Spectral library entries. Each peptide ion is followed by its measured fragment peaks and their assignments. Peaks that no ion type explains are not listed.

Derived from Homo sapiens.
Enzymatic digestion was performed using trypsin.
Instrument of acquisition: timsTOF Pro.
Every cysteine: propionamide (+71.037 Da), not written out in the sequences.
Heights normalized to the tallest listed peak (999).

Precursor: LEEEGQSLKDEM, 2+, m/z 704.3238
215.140	284	a2
243.135	211	b2
501.220	199	b4
522.227	529	y4
558.250	181	b5
620.792	206	b11-H2O++
635.312	256	y5
686.298	155	b6
695.313	448	p-H2O++
722.333	170	y6
833.383	261	y7-NH3
869.392	185	b8-NH3
907.416	999	y8
1014.525	140	b9
1018.442	225	y9-H2O
1036.463	433	y9
1165.501	638	y10
1294.549	180	y11
Match probability: 0.99

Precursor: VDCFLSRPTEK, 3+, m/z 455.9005
258.150	52	y2-H2O
276.158	34	y2
294.128	198	internal-CF-CO
322.124	66	internal-CF
389.153	33	b3
415.744	83	y7++
474.258	321	y4
567.288	32	y9-H2O++
567.784	130	y9-NH3++
576.302	185	y9++
624.808	79	y10-H2O++
630.354	116	y5
633.814	229	y10++
699.373	120	y6-H2O
717.391	885	y6
812.462	35	y7-H2O
813.457	35	y7-NH3
830.473	999	y7
977.539	513	y8
Match probability: 0.99